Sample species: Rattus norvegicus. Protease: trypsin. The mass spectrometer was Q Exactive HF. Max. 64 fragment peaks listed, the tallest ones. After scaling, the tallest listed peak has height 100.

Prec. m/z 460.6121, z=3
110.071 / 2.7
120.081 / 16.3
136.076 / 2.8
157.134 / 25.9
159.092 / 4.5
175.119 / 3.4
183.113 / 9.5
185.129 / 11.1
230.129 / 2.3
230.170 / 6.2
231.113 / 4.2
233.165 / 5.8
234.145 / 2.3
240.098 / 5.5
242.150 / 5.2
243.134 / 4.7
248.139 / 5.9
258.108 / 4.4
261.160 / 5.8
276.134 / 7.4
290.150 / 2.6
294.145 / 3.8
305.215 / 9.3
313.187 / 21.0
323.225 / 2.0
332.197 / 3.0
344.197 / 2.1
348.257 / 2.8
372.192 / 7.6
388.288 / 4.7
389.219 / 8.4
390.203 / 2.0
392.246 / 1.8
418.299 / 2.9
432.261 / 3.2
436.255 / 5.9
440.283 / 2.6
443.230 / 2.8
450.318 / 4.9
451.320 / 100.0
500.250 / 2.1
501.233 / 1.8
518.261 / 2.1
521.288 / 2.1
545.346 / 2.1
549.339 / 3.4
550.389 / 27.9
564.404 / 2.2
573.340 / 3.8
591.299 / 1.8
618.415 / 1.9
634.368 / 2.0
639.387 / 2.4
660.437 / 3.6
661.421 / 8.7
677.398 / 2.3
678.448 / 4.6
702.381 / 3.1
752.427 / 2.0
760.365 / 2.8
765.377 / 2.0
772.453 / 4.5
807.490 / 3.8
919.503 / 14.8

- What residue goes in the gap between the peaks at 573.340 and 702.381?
  The observed gap, 129.041, agrees with the residue mass of glutamate (E), 129.043.

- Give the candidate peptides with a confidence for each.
  1) ALQFLEQVK(+304.21): 99%

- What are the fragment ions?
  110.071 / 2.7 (?)
120.081 / 16.3 (immonium F)
136.076 / 2.8 (?)
157.134 / 25.9 (a2)
159.092 / 4.5 (?)
175.119 / 3.4 (?)
183.113 / 9.5 (?)
185.129 / 11.1 (b2)
230.129 / 2.3 (?)
230.170 / 6.2 (?)
231.113 / 4.2 (?)
233.165 / 5.8 (int FL-CO)
234.145 / 2.3 (?)
240.098 / 5.5 (int EQ-H2O)
242.150 / 5.2 (int LQ)
243.134 / 4.7 (int LE)
248.139 / 5.9 (int QF-CO)
258.108 / 4.4 (int EQ)
261.160 / 5.8 (int FL)
276.134 / 7.4 (int QF)
290.150 / 2.6 (?)
294.145 / 3.8 (?)
305.215 / 9.3 (tag ion)
313.187 / 21.0 (b3)
323.225 / 2.0 (?)
332.197 / 3.0 (?)
344.197 / 2.1 (?)
348.257 / 2.8 (?)
372.192 / 7.6 (int FLE-H2O)
388.288 / 4.7 (?)
389.219 / 8.4 (int LQF)
390.203 / 2.0 (int FLE)
392.246 / 1.8 (?)
418.299 / 2.9 (?)
432.261 / 3.2 (?)
436.255 / 5.9 (?)
440.283 / 2.6 (?)
443.230 / 2.8 (b4-NH3)
450.318 / 4.9 (?)
451.320 / 100.0 (y1)
500.250 / 2.1 (?)
501.233 / 1.8 (?)
518.261 / 2.1 (int QFLE)
521.288 / 2.1 (?)
545.346 / 2.1 (a5)
549.339 / 3.4 (?)
550.389 / 27.9 (y2)
564.404 / 2.2 (?)
573.340 / 3.8 (b5)
591.299 / 1.8 (?)
618.415 / 1.9 (?)
634.368 / 2.0 (?)
639.387 / 2.4 (?)
660.437 / 3.6 (y3-H2O)
661.421 / 8.7 (y3-NH3)
677.398 / 2.3 (?)
678.448 / 4.6 (y3)
702.381 / 3.1 (b6)
752.427 / 2.0 (?)
760.365 / 2.8 (?)
765.377 / 2.0 (?)
772.453 / 4.5 (?)
807.490 / 3.8 (y4)
919.503 / 14.8 (?)

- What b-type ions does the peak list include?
  b2, b3, b5 and b6.